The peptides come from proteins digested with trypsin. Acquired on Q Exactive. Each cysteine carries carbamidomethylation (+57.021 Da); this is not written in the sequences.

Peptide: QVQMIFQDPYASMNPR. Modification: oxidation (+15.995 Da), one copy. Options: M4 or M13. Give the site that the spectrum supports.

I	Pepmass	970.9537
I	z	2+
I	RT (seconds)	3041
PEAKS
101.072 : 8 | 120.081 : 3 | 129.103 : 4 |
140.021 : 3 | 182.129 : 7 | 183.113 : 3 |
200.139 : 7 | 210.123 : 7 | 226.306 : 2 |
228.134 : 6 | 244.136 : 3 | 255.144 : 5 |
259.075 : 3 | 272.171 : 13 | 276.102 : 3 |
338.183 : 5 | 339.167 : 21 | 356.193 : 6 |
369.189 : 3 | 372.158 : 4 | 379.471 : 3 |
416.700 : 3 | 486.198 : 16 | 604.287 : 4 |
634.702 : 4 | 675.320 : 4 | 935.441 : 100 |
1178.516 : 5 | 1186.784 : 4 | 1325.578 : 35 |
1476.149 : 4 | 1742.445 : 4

The residue carrying it is M4: QVQM(+15.99)IFQDPYASMNPR. Looking at y8 at 935.441, y10 at 1178.516 and y11 at 1325.578, the match is with M4, not with M13.

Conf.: confident, 99%
Fragment ions: 272.171 = y2; 604.287 = y5; 675.320 = y6; 935.441 = y8; 1178.516 = y10; 1325.578 = y11; 228.134 = b2; 356.193 = b3; 255.144 = y2-17; 369.189 = y3-17; 210.123 = b2-18; 338.183 = b3-18; 339.167 = b3-17; 486.198 = b4-17; 101.072 = a1; 200.139 = a2; 276.102 = int(QM(+15.99)); 120.081 = imm. F